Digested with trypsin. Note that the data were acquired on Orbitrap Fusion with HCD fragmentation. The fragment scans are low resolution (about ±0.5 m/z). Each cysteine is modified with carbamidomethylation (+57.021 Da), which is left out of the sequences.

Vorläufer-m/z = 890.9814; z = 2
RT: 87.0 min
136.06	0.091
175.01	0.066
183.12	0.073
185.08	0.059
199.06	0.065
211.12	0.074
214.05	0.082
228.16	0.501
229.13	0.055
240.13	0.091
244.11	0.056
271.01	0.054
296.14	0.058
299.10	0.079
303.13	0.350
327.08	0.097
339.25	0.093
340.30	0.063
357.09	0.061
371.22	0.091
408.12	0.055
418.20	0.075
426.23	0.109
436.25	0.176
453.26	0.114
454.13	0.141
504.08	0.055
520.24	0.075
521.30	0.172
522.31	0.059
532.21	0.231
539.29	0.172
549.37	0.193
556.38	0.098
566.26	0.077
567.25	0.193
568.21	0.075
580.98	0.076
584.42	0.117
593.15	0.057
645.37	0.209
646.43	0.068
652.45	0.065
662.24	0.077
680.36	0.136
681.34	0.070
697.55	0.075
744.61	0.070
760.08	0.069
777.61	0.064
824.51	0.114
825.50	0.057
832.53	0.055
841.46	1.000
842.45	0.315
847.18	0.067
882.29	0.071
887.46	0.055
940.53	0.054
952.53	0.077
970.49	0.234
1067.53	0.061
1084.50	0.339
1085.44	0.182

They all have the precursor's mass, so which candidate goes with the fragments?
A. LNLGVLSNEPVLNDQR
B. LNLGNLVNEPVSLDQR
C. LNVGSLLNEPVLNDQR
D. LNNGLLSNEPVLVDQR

C.

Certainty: near certain, 99%
Peak assignments: 175.01 [y1] | 211.12 [b2-NH3] | 228.16 [b2] | 303.13 [y2] | 327.08 [b3] | 418.20 [y3] | 453.26 [b5-H2O] | 454.13 [b5-NH3] | 532.21 [y4] | 556.38 [a6] | 566.26 [b6-H2O] | 567.25 [b6-NH3] | 568.21 [b6-NH3 iso1] | 584.42 [b6] | 645.37 [y5] | 646.43 [y5 iso1] | 680.36 [b7-NH3] | 681.34 [b7-NH3 iso1] | 697.55 [b7] | 777.61 [y14 2+] | 824.51 [y7-NH3] | 825.50 [y7-NH3 iso1] | 841.46 [y7] | 842.45 [y7 iso1] | 940.53 [b9] | 952.53 [y8-H2O] | 970.49 [y8] | 1067.53 [y9-NH3] | 1084.50 [y9] | 1085.44 [y9 iso1]